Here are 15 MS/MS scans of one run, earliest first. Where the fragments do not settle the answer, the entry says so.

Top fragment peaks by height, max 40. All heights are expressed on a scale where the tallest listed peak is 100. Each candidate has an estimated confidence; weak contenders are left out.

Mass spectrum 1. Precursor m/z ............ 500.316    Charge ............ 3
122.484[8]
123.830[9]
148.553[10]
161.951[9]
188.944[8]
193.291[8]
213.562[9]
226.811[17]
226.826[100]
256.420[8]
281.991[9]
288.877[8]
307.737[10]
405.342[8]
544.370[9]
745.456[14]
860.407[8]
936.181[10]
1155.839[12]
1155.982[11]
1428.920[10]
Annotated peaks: -
ID: not identified

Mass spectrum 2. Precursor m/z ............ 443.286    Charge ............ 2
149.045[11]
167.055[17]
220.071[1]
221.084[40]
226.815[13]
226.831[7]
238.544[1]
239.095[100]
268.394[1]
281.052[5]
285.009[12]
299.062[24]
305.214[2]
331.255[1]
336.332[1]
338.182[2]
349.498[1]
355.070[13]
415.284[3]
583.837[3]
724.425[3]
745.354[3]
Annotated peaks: -
ID: unidentified

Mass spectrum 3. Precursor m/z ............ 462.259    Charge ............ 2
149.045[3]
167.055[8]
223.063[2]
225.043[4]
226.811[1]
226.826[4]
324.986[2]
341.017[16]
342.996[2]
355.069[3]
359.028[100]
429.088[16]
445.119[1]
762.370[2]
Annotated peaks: -
ID: no peptide assigned

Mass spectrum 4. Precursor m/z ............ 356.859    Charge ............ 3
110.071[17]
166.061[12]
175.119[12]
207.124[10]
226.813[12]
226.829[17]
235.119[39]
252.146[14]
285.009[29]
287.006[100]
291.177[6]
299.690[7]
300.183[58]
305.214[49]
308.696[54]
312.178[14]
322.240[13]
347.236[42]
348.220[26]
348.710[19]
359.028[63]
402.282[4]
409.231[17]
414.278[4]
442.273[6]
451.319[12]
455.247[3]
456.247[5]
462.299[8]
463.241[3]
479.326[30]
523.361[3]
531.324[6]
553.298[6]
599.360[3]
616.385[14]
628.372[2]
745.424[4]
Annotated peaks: -
ID: no reliable match

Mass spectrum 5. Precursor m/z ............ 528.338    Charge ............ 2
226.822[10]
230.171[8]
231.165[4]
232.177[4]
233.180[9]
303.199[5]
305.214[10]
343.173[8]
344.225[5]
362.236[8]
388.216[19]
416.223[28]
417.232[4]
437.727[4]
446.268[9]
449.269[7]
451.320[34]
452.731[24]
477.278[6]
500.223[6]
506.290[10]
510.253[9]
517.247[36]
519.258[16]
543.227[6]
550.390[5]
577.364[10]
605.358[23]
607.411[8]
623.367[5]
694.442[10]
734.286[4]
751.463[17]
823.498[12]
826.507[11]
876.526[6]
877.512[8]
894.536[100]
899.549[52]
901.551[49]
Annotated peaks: -
ID: unassigned

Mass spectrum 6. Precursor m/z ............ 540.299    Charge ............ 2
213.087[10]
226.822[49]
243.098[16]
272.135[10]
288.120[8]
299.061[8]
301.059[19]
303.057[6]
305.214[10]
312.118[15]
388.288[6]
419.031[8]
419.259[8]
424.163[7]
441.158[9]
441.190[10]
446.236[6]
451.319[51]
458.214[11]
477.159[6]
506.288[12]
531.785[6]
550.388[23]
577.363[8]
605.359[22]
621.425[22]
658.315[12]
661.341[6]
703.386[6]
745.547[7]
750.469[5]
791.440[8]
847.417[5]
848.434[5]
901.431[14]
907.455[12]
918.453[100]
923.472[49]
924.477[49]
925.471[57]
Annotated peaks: -
ID: unidentified

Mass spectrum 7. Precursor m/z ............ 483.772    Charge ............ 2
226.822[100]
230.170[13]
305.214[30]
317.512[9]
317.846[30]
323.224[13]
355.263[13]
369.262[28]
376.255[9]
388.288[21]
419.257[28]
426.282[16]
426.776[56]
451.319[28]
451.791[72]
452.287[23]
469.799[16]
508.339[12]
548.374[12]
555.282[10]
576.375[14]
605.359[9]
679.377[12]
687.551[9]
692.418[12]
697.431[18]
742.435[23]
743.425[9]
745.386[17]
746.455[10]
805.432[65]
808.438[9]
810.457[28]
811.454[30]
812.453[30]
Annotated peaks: -
ID: unassigned

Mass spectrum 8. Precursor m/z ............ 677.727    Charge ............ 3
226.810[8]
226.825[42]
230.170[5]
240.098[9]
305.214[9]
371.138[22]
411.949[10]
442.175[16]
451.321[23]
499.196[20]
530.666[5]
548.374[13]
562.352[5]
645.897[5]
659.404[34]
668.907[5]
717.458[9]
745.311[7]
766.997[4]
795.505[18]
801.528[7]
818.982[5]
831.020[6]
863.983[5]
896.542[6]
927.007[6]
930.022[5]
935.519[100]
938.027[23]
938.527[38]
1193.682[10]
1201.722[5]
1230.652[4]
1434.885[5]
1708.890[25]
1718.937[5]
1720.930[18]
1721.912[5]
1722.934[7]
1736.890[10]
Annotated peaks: -
ID: none found

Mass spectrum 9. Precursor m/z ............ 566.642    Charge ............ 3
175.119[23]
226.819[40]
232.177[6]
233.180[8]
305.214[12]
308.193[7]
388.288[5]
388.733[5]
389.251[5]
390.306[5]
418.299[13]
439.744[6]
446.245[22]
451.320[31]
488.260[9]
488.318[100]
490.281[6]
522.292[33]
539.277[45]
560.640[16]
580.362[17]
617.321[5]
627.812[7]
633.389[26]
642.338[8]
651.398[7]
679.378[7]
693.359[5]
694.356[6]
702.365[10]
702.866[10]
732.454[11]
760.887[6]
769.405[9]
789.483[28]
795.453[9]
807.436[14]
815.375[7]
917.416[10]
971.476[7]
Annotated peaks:
y1 +R	175.119
b1 +[TMTpro]-L	418.299
b4 +SGA	633.389
b5 +V	732.454
b6 +G	789.483
a1	390.306
p-H2O^3	560.640
intact tag	305.214
ID: [TMTpro]-LSGAVGTYSSQAPR [medium, 65%]

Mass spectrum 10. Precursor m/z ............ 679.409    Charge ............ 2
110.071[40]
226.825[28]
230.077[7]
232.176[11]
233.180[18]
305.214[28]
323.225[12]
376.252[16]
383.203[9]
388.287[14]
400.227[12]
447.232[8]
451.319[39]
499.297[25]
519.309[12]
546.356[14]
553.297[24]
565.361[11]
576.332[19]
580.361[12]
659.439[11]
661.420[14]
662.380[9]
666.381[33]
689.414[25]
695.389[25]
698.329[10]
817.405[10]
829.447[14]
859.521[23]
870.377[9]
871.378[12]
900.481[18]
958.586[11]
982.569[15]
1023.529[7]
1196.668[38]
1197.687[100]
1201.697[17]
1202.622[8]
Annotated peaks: -
ID: unidentified

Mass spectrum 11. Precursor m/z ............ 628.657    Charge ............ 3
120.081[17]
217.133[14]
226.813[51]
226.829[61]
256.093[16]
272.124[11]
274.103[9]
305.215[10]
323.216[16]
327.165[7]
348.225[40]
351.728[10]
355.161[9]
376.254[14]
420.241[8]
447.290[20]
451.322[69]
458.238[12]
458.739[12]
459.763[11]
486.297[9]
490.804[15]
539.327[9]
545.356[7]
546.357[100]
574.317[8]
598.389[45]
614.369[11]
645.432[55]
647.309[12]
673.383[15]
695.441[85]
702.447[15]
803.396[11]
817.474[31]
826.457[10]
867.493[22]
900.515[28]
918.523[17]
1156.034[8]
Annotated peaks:
y6	647.309
y8 +GV	803.396
b1 +[TMTpro]-D	420.241
b3 +PG	574.317
b4 +V	673.383
Imm-F	120.081
intact tag	305.215
ID: [TMTpro]-DPGVFNFGVGATNER [medium, 70%]
Further peaks fit a co-eluting peptide: [TMTpro]-AAVVGDTVGDPFK[TMTpro], 3+, precursor 628.70. Ions: b2 447.290, y1 451.322, b3 546.357, y2 598.389, y3 695.441, b5 702.447, b6 817.474, y5 867.493, b7 918.523

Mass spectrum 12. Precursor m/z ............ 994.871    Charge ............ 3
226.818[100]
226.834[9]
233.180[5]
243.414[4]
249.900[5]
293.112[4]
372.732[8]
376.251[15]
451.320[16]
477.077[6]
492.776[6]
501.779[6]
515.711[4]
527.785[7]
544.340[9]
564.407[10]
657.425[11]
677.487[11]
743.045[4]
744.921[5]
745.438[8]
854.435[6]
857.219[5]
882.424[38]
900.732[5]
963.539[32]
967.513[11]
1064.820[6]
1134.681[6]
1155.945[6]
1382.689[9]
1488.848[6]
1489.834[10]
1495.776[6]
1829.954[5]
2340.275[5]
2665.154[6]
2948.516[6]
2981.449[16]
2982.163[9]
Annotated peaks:
y1 +K[TMTpro]	451.320
y2 +L	564.407
y3 +L	677.487
y8	1134.681
y12	1488.848
y12^2	744.921
b1 +[TMTpro]-A	376.251
b3 +PA	544.340
b4 +L	657.425
ID: [TMTpro]-APALSGNSSYELPAADGTNGQLLK[TMTpro] [fairly high, 90%]
Molecular formula: C118[13C]14H214N30[15N]4O43; Calculated mass: 2981.5955 Da; Share of listed intensity explained: 20%; From protein: Cell wall surface anchor family protein (Bd1334, Q6MNC5)

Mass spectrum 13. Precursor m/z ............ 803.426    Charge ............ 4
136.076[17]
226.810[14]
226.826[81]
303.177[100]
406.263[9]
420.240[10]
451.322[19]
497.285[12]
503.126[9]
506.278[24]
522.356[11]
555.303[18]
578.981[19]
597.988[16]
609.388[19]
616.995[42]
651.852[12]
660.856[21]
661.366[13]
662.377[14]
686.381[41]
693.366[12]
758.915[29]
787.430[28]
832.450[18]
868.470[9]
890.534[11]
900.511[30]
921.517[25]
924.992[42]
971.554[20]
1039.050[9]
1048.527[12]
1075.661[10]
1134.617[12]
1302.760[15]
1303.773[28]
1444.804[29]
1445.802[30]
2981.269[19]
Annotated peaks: -
ID: no confident match

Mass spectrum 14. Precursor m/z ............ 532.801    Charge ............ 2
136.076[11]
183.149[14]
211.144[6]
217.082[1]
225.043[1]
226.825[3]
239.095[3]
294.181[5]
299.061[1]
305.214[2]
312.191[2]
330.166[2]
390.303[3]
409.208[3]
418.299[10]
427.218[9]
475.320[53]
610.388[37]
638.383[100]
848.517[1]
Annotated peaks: -
ID: no peptide assigned

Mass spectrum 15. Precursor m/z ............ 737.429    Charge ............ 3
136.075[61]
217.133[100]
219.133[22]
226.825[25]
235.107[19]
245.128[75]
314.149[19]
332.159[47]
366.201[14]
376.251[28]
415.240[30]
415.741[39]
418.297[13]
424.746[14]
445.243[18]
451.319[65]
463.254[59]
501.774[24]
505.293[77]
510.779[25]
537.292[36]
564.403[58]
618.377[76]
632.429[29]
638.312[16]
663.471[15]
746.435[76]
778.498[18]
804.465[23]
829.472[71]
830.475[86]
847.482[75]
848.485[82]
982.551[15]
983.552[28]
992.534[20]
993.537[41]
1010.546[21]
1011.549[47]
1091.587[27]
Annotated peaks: -
ID: unidentified
Some peaks fit a peptide that may have been co-isolated: [TMTpro]-AELQTYPFSI, 2+, precursor 736.90. Ions: y2 219.133, y3 366.201, y4 463.254, b2 505.293, b3 618.377, b4 746.435, b5 847.482, b6 1010.546

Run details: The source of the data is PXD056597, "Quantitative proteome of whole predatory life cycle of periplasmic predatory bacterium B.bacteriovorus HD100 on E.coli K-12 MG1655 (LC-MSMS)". Sample from Bdellovibrio bacteriovorus HD100. The study measures the proteome of the predatory bacterium Bdellovibrio bacteriovorus HD100 across its whole predatory life cycle on Escherichia coli K-12 MG1655 prey, sampling from 15 min to 7 h after mixing, plus attack-phase predator and prey-only controls. Each biological replicate (five in total) was TMTpro 18-plex labelled with a pooled reference, then fractionated at high pH before LC-MS/MS. Recorded for this sample: strain: HD100 and K-12 MG1655; material: cell pellet; genotype: wild type; medium: Ca/HEPES buffer. Enzymatic digestion was performed using trypsin. Acquisition instrument: Orbitrap Fusion Lumos.